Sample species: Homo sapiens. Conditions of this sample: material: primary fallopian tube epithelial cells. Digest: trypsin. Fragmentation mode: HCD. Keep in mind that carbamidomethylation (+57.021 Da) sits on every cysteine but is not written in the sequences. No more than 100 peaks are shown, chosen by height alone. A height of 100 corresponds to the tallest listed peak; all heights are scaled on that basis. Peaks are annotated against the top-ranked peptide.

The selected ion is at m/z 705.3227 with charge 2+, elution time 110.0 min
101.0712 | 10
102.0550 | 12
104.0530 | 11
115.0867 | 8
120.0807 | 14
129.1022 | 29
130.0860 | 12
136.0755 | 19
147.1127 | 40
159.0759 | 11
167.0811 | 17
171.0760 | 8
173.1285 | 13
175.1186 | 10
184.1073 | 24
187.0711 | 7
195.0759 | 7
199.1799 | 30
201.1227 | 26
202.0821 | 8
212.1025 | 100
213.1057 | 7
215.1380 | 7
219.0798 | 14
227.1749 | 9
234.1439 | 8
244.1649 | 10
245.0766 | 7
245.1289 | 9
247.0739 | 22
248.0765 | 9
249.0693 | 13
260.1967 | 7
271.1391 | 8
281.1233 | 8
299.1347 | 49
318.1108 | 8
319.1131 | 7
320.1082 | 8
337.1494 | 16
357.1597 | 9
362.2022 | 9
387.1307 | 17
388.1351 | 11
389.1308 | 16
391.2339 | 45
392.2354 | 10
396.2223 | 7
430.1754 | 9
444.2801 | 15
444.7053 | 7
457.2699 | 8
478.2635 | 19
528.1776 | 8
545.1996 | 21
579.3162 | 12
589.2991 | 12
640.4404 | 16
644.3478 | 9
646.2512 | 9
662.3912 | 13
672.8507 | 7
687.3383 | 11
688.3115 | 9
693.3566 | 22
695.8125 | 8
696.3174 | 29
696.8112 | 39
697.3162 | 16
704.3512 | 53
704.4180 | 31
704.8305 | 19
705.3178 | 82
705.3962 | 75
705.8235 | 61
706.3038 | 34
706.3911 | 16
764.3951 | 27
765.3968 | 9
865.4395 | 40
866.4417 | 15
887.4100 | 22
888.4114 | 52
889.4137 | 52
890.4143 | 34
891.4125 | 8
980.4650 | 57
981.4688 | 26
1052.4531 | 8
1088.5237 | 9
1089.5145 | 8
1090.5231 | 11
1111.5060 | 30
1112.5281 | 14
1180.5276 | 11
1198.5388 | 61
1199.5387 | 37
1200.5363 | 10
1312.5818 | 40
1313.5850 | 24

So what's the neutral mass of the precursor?
The expression (m/z − 1.00728) × 2 evaluates to 1408.631 Da.

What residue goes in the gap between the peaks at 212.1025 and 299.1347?
With a residue mass of 87.0320, serine (S) matches the gap of 87.0322.

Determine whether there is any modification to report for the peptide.
No reportable modification.

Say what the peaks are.
212.1025 b2
705.3178 precursor++
705.8235 precursor++ M+1
1198.5388 y11
980.4650 y9
299.1347 b3
391.2339 y3
865.4395 y8
147.1127 y1
1312.5818 y12
696.8112 precursor-NH3++
1199.5387 y11 M+1
1111.5060 y10
129.1022 y1-H2O
696.3174 precursor-H2O++
764.3951 y7
981.4688 y9 M+1
184.1073 a2
1313.5850 y12 M+1
247.0739 MD internal
693.3566 y6
545.1996 b5
478.2635 y4
697.3162 precursor-NH3++ M+1
866.4417 y8 M+1
219.0798 SM internal
120.0807 imm(F)
130.0860 y1-NH3
579.3162 y5
1180.5276 y11-H2O
104.0530 imm(M)
1200.5363 y11 M+2
392.2354 y3 M+1
646.2512 b6
245.1289 PF internal
765.3968 y7 M+1
248.0765 MD internal M+1
430.1754 b4
271.1391 a3
528.1776 b5-NH3
281.1233 b3-H2O
202.0821 NS internal
213.1057 b2 M+1
195.0759 b2-NH3

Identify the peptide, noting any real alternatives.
{"PNSMDTANTSPFK": "high"}

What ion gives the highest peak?
m/z 212.1025 = b2; the first 2 residues (PN), charge 1+.